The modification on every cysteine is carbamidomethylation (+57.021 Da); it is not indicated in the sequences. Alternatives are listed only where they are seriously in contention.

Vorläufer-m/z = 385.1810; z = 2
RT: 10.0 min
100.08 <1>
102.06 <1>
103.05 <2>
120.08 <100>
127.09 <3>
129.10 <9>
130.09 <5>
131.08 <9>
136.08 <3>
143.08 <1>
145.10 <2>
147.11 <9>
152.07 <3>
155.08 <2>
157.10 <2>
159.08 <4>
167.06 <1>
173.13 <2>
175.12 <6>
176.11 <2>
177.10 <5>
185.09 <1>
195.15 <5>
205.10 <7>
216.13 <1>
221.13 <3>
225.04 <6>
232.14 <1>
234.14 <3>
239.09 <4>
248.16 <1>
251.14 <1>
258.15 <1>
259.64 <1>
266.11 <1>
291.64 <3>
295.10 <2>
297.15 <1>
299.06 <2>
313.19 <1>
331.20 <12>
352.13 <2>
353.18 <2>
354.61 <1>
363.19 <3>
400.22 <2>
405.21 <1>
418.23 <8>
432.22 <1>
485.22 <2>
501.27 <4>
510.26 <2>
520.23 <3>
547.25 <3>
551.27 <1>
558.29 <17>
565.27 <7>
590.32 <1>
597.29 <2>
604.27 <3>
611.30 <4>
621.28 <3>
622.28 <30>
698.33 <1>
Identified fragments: y1 147.11, y2 234.14, y3 331.20, y4 418.23, y5 565.27, y6 622.28, b2 205.10, b3 352.13, y1-H2O 129.10, y1-NH3 130.09, y2-H2O 216.13, y3-H2O 313.19, y4-H2O 400.22, y5-CH4SO 501.27, y5-H2O 547.25, y6-CH4SO 558.29, y6-H2O 604.27, a2 177.10, p-CH4SO++ 353.18, internal SP-CO 157.10, internal SP 185.09, imm(F) 120.08
Best candidate: FGM(ox)SPSK
Reliability: near certain, 99%
Runners-up: -
Modified residues: oxidation on M3 | Formula: C33H52N8O11S | Calculated mass: 768.3476 Da | Error: -0.2 ppm | Bond coverage: 6 of 6 | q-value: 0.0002 | Precursor neutral mass: 768.347 Da | Order not fixed by the main ion series: none

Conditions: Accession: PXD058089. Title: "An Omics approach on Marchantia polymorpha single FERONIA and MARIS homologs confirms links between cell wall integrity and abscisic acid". The sample analysed here came from Marchantia polymorpha. Recorded for this sample: run type: fraction series; material: thallus with rhizoids; pooled conditions: Tak-1, Tak-2, Mpfer-1, Mpmri-1; extract: strong cation exchange fractionation; fraction: SCX fraction 5. Cleavage enzyme: trypsin. Fragmentation was carried out by HCD, with Q Exactive Plus as the instrument.